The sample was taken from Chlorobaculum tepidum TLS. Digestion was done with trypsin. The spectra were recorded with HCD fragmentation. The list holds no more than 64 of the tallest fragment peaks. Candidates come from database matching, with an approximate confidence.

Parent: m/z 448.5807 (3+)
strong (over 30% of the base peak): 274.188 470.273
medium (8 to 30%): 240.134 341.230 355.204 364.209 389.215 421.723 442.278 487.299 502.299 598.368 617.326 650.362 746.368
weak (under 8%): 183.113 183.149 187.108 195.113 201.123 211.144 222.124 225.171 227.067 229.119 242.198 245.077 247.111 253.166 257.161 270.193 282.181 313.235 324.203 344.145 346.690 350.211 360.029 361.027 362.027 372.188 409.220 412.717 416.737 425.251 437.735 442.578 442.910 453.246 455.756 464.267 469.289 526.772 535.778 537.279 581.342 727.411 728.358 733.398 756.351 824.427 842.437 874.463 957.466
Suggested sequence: RLAEKEDLDVR
Conf.: high
Close rivals: none in contention
Theoretical neutral mass: 1342.7205 Da
Precursor error: -0.2 ppm
Share of listed intensity explained: 80%
Bonds covered: 8 of 10
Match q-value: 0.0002
Species: Chlorobaculum tepidum
Observed mass: 1342.720 Da
Matched peaks: 274.188 (y2), 389.215 (y3), 195.113 (y3 2+), 502.299 (y4), 617.326 (y5), 746.368 (y6), 874.463 (y7), 437.735 (y7 2+), 270.193 (b2), 341.230 (b3), 470.273 (b4), 598.368 (b5), 727.411 (b6), 364.209 (b6 2+), 842.437 (b7), 421.723 (b7 2+), 535.778 (b9 2+), 257.161 (y2-NH3), 372.188 (y3-NH3), 728.358 (y6-H2O), 253.166 (b2-NH3), 324.203 (b3-NH3), 453.246 (b4-NH3), 581.342 (b5-NH3), 355.204 (b6-H2O 2+), 824.427 (b7-H2O), 412.717 (b7-H2O 2+), 526.772 (b9-H2O 2+), 242.198 (a2), 313.235 (a3), 442.278 (a4), 442.578 (parent-H2O 3+), 442.910 (parent-NH3 3+), 201.123 (internal DL-CO), 227.067 (internal ED-H2O), 229.119 (internal DL), 245.077 (internal ED), 344.145 (internal DLD)